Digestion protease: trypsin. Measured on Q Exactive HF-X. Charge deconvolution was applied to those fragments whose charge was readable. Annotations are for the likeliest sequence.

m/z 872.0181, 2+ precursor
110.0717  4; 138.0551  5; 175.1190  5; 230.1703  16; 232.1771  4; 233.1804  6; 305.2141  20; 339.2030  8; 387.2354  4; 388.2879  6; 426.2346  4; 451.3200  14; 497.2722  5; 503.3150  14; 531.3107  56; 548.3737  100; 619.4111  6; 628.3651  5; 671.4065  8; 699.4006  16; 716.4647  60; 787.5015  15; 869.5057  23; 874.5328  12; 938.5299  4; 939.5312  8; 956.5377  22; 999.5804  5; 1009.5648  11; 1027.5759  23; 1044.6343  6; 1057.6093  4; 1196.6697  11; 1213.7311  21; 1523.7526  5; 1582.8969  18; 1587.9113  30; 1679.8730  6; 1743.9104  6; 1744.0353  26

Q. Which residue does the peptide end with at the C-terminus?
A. It is lysine (K).

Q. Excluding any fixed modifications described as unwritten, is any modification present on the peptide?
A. Yes, this peptide has acetylation on the N-terminus, a TMTpro tag on K5 and a TMTpro tag on K11.

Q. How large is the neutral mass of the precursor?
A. With 1.00728 as the proton mass, (m/z − 1.00728) × 2 = 1742.022 Da.

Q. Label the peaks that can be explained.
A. 451.32 is y1 | 548.37 is y2 | 619.41 is y3 | 716.46 is y4 | 787.50 is y5 | 874.53 is y6 | 869.51 is b5 | 956.54 is b6 | 1027.58 is b7 | 938.53 is b6-H2O | 1009.56 is b7-H2O | 999.58 is a7 | 305.21 is intact tag

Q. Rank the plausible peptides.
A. (ac)-PEPAK(tmtpro)SAPAPK(tmtpro)
Confidence in the match: 99%

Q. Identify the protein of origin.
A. Histone H2B type 1-J (H2BC11, P06899), residues 2 to 12 (other genes whose proteins hold it: 4).